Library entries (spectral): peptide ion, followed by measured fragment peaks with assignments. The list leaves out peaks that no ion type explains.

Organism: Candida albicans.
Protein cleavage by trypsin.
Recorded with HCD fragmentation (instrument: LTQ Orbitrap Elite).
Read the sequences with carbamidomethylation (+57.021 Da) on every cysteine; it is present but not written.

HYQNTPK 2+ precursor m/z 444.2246
{110.0722, 1000}[immonium H]  {129.1032, 151}[y1-H2O]  {130.0871, 53}[y1-NH3]  {136.0763, 78}[immonium Y]  {147.1137, 130}[y1]  {226.1563, 105}[y2-H2O]
{244.1669, 375}[y2]  {273.1362, 235}[a2]  {292.1308, 81}[int(YQ)]  {301.1312, 271}[b2]  {326.1480, 25}[int(QNT-H2O)]  {344.1564, 26}[int(QNT)]
{345.2149, 35}[y3]  {406.1748, 29}[int(YQN)]  {411.1801, 92}[b3-H2O]  {429.1906, 52}[b3]  {435.2192, 50}[precursor-H2O 2+]  {459.2604, 26}[y4]
{543.2335, 116}[b4]  {569.3094, 28}[y5-H2O]  {570.2938, 38}[y5-NH3]  {587.3198, 56}[y5]  {616.2869, 25}[a5]  {626.2722, 83}[b5-H2O]
{644.2809, 70}[b5]  {750.3825, 177}[y6]
Estimated probability: 0.99

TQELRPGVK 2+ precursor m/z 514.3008
{101.0717, 208}[immonium Q]  {129.1031, 659}[y1-H2O]  {130.0872, 482}[y1-NH3]  {147.1135, 555}[y1]  {230.1148, 536}[b2]  {359.1572, 153}[b3]
{400.2595, 299}[y4]  {454.7719, 192}[y8-H2O 2+]  {455.2628, 289}[y8-NH3 2+]  {556.3597, 176}[y5]  {669.4460, 402}[y6]  {798.4887, 1000}[y7]
Estimated probability: 0.99